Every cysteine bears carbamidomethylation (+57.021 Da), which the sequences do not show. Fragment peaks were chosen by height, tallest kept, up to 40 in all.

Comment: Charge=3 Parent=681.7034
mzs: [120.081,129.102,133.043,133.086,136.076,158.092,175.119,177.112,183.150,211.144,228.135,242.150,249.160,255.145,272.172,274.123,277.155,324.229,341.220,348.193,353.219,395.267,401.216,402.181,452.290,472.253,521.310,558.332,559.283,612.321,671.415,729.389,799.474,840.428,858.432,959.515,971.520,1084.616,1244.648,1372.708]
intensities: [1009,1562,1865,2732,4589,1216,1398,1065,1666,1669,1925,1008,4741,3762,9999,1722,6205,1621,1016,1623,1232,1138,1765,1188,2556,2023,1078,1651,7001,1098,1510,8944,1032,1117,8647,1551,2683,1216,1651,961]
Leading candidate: YLAPLLQCLIEGLSAEPR
Confidence in the match: 99%
Calculated monoisotopic mass: 2042.0870 Da; Error: +0.6 ppm; Taxon: Homo sapiens; Measured neutral mass: 2042.088 Da; Stretches of unproven order: Y1-L2, P4-L5, G12-L13
Interpreted peaks: 272.172 y2, 729.389 y7, 858.432 y8, 559.283 y5, 277.155 b2, 249.160 a2, 136.076 Y immonium, 255.145 y2-NH3, 971.520 y9, 452.290 internal PLLQ, 472.253 y4, 133.043 C(cam) immonium, 401.216 y3, 274.123 internal CL, 211.144 internal PL, 183.150 internal PL-CO, 558.332 b5, 1244.648 y11, 348.193 b3, 324.229 internal PLL, 959.515 b8, 671.415 b6, 175.119 y1, 158.092 y1-NH3, 1084.616 y10, 402.181 internal LQC, 395.267 internal LAPL, 840.428 y8-H2O, 612.321 internal PLLQC, 799.474 b7, 242.150 internal LQ, 1372.708 y12

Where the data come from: Organism of origin: Homo sapiens. Fragmentation was carried out by HCD.